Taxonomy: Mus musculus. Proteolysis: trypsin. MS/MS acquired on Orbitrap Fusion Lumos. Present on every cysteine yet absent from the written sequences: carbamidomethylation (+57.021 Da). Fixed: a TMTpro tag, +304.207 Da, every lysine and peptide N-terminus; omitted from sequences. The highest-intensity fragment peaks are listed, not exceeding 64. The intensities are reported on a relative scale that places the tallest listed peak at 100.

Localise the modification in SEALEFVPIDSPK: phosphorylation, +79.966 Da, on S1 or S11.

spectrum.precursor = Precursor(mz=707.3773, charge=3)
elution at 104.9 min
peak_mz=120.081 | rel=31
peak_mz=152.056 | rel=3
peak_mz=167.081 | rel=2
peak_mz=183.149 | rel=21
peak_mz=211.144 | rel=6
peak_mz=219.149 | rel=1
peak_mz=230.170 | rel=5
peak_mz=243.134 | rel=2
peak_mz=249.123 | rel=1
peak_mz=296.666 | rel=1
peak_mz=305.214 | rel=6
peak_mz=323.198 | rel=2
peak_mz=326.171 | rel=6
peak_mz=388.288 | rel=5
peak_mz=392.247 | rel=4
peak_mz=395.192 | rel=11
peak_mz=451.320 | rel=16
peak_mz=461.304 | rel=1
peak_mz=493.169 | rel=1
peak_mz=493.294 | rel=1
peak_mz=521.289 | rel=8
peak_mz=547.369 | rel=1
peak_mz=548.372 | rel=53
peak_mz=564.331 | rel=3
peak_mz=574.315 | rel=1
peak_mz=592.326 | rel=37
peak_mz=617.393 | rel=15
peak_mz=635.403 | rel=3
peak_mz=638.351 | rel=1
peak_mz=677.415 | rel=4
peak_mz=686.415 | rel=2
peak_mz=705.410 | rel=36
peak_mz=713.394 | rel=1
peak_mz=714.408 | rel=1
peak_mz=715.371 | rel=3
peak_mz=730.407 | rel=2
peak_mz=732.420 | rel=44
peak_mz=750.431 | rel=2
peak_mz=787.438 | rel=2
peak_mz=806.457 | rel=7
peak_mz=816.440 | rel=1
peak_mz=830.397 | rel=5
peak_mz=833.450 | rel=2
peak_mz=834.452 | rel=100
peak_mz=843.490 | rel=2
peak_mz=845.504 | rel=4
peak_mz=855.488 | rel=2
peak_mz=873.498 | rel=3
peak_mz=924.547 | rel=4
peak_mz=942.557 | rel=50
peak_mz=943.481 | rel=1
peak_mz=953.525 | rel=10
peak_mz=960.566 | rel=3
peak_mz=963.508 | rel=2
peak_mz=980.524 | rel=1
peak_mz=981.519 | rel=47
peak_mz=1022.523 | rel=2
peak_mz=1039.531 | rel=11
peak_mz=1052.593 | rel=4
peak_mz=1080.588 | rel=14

The modification resides on S11; written in full, SEALEFVPIDS(+79.97)PK. S11 fits b3 at 592.326, b5 at 834.452 and b6 at 981.519; the alternative, S1, fails to.

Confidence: near certain
Peaks accounted for: 834.452: b5 | 548.372: y2 | 942.557: y6-H3PO4 | 981.519: b6 | 732.420: y4-H3PO4 | 592.326: b3 | 705.410: b4 | 120.081: F immonium | 183.149: int PI-CO | 451.320: y1 | 617.393: y3-H3PO4 | 1080.588: b7 | 953.525: a6 | 521.289: b2 | 806.457: a5 | 211.144: int PI | 305.214: whole tag | 326.171: int PID | 830.397: y4 | 392.247: b1 | 845.504: y5-H3PO4 | 677.415: a4 | 1052.593: a7 | 564.331: a3 | 715.371: y3 | 243.134: int LE | 1022.523: y6-H2O | 963.508: b6-H2O | 816.440: b5-H2O | 943.481: y5 | 493.169: int PIDS(+79.97) | 493.294: a2 | 574.315: b3-H2O